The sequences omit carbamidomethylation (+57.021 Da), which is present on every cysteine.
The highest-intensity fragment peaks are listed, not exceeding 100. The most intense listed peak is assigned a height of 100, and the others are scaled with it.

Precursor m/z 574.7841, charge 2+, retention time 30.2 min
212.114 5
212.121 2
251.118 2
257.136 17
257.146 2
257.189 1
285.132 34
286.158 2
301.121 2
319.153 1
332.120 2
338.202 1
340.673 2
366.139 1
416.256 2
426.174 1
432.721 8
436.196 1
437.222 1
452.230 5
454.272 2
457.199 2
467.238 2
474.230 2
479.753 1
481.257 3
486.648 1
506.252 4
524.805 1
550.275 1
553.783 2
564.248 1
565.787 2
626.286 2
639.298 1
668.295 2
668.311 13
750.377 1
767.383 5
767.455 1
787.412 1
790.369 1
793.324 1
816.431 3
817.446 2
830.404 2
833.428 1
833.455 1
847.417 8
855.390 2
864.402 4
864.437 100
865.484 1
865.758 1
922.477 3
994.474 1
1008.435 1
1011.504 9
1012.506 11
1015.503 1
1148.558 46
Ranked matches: {"HFPVSQFMR": "98%"}
Mods: none; Molecular formula: C53H77N15O12S; Calculated monoisotopic mass: 1147.5597 Da; Precursor mass error: -5.3 ppm; Explained intensity: 76%; Cleavages seen: 4 of 8; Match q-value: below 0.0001; Species: Caulobacter vibrioides; Observed mass: 1147.554 Da; Residues whose order the peaks leave open: S5-R9
Assignments: a2 at 257.136, b2 at 285.132, y7^2 at 432.721, y3-NH3 at 436.196, b4 at 481.257, y8^2 at 506.252, b5-H2O at 550.275, y4-NH3 at 564.248, parent-H2O^2 at 565.787, y5 at 668.311, y6 at 767.383, y7-NH3 at 847.417, y7 at 864.437, y8-NH3 at 994.474, y8 at 1011.504, y8 isotope at 1012.506, parent at 1148.558

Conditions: The sample was sourced from Caulobacter vibrioides NA1000. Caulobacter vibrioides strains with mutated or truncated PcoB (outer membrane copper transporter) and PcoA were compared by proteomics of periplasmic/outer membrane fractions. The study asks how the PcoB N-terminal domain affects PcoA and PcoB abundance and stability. Sample conditions: strain: NA1000; medium: PYE. Proteolytic enzyme: trypsin. The spectra were recorded on timsTOF Pro.